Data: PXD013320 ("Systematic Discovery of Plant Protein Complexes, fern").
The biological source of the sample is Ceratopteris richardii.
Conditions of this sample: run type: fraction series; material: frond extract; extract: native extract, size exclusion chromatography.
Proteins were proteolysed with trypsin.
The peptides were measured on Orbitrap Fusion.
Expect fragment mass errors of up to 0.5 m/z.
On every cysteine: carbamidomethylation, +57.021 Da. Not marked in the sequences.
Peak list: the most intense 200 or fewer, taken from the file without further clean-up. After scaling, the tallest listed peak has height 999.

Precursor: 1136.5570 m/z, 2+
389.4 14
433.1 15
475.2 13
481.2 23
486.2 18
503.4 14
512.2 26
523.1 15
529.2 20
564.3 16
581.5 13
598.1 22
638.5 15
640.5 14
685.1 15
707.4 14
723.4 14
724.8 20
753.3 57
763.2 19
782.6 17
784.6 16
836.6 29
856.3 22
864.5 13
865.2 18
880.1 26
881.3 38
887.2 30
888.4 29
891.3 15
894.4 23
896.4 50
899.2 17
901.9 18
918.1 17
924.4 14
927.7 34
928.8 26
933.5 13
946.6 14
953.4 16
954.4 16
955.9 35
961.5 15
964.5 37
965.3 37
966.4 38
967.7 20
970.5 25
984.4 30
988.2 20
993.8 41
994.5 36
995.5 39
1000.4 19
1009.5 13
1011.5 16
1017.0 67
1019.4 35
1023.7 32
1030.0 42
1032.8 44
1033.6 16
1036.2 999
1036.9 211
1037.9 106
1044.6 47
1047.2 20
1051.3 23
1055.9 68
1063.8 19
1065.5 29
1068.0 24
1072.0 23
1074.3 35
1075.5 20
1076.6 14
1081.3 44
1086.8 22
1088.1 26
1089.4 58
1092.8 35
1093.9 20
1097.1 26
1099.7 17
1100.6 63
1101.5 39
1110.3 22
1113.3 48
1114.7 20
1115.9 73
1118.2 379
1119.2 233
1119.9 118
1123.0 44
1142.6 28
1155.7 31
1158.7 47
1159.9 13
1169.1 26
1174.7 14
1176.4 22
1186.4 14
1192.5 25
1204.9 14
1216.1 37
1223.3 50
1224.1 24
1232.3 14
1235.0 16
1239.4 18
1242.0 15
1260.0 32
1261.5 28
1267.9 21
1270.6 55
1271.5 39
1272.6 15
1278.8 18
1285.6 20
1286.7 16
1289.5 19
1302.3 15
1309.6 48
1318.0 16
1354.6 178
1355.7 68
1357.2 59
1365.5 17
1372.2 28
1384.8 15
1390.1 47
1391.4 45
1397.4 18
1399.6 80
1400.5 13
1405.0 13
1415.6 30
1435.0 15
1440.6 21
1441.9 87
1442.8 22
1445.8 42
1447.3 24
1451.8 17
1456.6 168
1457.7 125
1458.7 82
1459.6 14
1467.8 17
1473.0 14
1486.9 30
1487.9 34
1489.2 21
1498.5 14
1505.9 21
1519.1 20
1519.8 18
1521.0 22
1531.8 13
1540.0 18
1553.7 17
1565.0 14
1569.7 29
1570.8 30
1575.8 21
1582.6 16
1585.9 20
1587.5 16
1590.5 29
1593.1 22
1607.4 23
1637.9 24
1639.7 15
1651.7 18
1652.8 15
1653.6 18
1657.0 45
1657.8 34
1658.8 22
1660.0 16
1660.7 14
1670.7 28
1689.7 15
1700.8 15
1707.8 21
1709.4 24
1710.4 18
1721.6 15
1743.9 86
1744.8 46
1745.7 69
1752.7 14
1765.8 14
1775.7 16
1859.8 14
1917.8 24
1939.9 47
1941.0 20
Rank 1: VAMNISSLGNQYLQDSAFWK
Assignment confidence: 90%
Elemental formula: C102H154N26O31S
Precursor mass error: +0.0 ppm
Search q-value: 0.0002
From protein: methionine--tRNA ligase (KP509_08G035400, A0A8T2UFG6)
Location: 463-482
Neutral mass: 2271.099 Da
Order not shown by the fragments: V1-I5, N10-L13, D15-F18, W19-K20
Fragment matches:
- y12, 1456.6
- y12 iso1, 1457.7
- y15, 1743.9
- y11, 1399.6
- y6, 753.3
- b18, 1939.9
- y15 iso1, 1744.8
- y7, 881.3
- y13 iso1, 1570.8
- y13, 1569.7
- b12-NH3, 1261.5
- b5-NH3, 512.2
- b10-NH3, 970.5
- b9-NH3, 856.3
- b18 iso1, 1941.0
- y11 iso1, 1400.5